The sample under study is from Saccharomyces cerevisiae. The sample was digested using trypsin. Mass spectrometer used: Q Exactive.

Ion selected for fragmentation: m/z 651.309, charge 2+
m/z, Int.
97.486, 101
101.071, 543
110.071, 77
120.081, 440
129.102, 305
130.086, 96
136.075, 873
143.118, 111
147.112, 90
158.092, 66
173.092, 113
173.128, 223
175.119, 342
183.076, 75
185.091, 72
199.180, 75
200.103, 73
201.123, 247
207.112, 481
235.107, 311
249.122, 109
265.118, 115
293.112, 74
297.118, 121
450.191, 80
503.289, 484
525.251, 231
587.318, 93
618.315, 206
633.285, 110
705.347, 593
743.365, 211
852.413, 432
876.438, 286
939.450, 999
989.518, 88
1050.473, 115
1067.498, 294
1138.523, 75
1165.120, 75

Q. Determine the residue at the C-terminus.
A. Arginine, i.e. R.

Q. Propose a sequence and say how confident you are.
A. YAQSFSDSLQR
Match confidence: confident
Alternatives: nothing close

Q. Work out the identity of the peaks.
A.
175.119 y1
503.289 y4
618.315 y5
705.347 y6
852.413 y7
939.450 y8
1067.498 y9
1138.523 y10
235.107 b2
450.191 b4
158.092 y1-NH3
1050.473 y9-NH3
525.251 y9-H2O++
207.112 a2
173.128 internal SL-CO
200.103 internal AQ
201.123 internal SL
101.071 immonium Q
120.081 immonium F
136.075 immonium Y

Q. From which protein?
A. Cytokinesis protein 3 (CYK3, Q07533), residues 289 to 299.

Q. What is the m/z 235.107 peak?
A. At m/z 235.107 the ion is b2, which denotes the first 2 residues (YA), charge 1+.

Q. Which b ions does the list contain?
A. b2 and b4.

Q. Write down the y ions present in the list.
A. y1, y4, y5, y6, y7, y8, y9 and y10.